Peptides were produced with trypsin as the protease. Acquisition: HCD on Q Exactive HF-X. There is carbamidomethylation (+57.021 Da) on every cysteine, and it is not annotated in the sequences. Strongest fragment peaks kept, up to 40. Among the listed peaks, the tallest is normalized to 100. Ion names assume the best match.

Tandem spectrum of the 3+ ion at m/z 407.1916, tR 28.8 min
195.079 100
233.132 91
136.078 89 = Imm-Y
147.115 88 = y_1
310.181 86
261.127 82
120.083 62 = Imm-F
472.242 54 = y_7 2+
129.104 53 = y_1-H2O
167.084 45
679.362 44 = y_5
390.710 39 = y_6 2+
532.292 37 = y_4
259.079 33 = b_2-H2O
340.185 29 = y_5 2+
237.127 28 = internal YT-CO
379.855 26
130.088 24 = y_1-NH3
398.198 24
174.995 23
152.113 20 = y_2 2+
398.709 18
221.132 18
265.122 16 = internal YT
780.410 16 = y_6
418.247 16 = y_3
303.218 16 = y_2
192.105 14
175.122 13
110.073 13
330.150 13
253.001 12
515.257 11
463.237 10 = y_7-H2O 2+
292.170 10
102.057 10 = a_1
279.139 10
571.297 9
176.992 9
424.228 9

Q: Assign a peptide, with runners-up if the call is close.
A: EM[Oxidation]YTFNDRK - 0.99

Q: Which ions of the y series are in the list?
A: y1, y2, y3, y4, y5, y6 and y7.

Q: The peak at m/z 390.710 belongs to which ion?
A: The peak at m/z 390.710 comes from y_6 2+, that is, the last 6 residues (TFNDRK), charge 2+.

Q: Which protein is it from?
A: Histidine--tRNA ligase (hisS, A0A1D2L7L8, Brochothrix thermosphacta), residues 64 to 72.